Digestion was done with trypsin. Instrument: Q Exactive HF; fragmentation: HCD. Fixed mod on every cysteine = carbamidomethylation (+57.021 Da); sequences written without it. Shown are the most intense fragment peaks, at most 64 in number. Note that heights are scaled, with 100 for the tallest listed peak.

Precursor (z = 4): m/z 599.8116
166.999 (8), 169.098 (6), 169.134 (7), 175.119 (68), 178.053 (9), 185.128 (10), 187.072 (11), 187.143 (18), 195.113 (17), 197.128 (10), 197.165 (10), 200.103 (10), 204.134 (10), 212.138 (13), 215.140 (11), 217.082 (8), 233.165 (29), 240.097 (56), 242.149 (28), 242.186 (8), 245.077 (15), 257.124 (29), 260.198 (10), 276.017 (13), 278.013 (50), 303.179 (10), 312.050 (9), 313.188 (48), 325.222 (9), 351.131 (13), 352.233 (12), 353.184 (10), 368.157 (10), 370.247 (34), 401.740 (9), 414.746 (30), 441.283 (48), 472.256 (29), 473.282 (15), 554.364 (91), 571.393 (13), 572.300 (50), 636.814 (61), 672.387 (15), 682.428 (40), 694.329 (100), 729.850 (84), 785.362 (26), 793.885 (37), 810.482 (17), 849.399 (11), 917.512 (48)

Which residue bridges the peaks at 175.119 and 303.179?
The residue mass of glutamine (Q) is 128.059, which matches the gap of 128.060.

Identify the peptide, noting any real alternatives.
KIQALQQQADEAEDRAQGLQR 99%

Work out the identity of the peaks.
y(1)+ 175.12, AL internal 185.13, AD internal 187.07, QA internal 200.10, b(4)-H2O++ 212.14, DE-CO internal 217.08, IQ internal 242.15, b(2)+ 242.19, DE internal 245.08, QQ internal 257.12, y(2)+ 303.18, IQA internal 313.19, b(3)-H2O+ 352.23, b(3)+ 370.25, y(7)++ 414.75, b(4)+ 441.28, y(8)++ 472.26, y(4)+ 473.28, b(5)+ 554.36, y(10)++ 572.30, y(11)++ 636.81, y(6)+ 672.39, b(6)+ 682.43, y(12)++ 694.33, y(13)++ 729.85, y(14)-NH3++ 785.36, y(14)++ 793.89, b(7)+ 810.48, y(15)-NH3++ 849.40